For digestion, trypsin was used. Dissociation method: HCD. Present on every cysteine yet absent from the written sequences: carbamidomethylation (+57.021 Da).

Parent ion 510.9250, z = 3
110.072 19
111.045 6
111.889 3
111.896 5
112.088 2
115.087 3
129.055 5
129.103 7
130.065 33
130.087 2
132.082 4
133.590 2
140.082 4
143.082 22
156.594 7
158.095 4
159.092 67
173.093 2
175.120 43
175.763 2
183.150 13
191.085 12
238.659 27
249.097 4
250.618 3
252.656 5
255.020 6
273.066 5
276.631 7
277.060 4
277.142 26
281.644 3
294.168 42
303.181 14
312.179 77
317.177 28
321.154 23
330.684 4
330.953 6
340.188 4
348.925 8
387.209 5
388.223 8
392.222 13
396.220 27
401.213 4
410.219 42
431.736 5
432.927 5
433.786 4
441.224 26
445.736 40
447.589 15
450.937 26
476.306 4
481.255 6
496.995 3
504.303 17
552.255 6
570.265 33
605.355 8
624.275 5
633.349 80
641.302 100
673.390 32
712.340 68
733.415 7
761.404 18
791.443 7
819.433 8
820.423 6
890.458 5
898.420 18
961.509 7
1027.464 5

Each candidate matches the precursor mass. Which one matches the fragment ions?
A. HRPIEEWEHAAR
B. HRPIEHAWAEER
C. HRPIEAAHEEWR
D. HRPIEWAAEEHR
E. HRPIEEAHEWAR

D, i.e. HRPIEWAAEEHR. b and y ions matched in the spectrum: 8 for A, 8 for B, 8 for C, 21 for D and 8 for E.

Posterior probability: 0.99
Peaks accounted for:
mz,ion
110.072,imm(H)
112.088,imm(R-17)
115.087,internal AA-28
143.082,internal AA
156.594,y2^2+
158.095,y1-17
159.092,imm(W)
175.120,y1
252.656,b4^2+
276.631,y4-18^2+
277.142,b2-17
294.168,b2
312.179,y2
317.177,b5^2+
321.154,y5^2+
340.188,internal PIE
401.213,b6-18^2+
410.219,b6^2+
441.224,y3
445.736,b7^2+
481.255,b8^2+
504.303,b4
552.255,y4-18
570.265,y4
605.355,a5
624.275,y5-17
633.349,b5
641.302,y5
712.340,y6
819.433,b6
890.458,b7
898.420,y7
961.509,b8
1027.464,y8